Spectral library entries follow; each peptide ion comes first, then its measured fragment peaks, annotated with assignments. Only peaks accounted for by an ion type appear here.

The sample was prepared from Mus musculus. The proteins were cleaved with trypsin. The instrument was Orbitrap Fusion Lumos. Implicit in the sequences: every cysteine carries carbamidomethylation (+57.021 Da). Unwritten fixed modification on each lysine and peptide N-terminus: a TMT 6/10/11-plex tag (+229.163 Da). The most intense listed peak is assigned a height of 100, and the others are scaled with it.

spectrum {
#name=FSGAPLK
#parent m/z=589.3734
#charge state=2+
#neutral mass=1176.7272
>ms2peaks
| 120.08 | 4 | (Imm-F)
| 230.17 | 100 | (intact tag)
| 349.24 | 14 | (a1+)
| 376.28 | 42 | (y1+)
| 377.24 | 18 | (b1+)
| 436.28 | 5 | (a2+)
| 464.27 | 11 | (b2+)
| 489.36 | 5 | (y2+)
| 493.30 | 3 | (a3+)
| 503.28 | 2 | (b3-H2O+)
| 521.29 | 23 | (b3+)
| 564.34 | 22 | (a4+)
| 580.37 | 2 | (prec-H2O++)
| 586.41 | 57 | (y3+)
| 592.33 | 39 | (b4+)
| 657.45 | 6 | (y4+)
| 689.38 | 4 | (b5+)
| 714.47 | 8 | (y5+)
| 774.47 | 5 | (a6+)
| 801.51 | 18 | (y6+)
| 802.47 | 5 | (b6+)
}
Conf.: very strong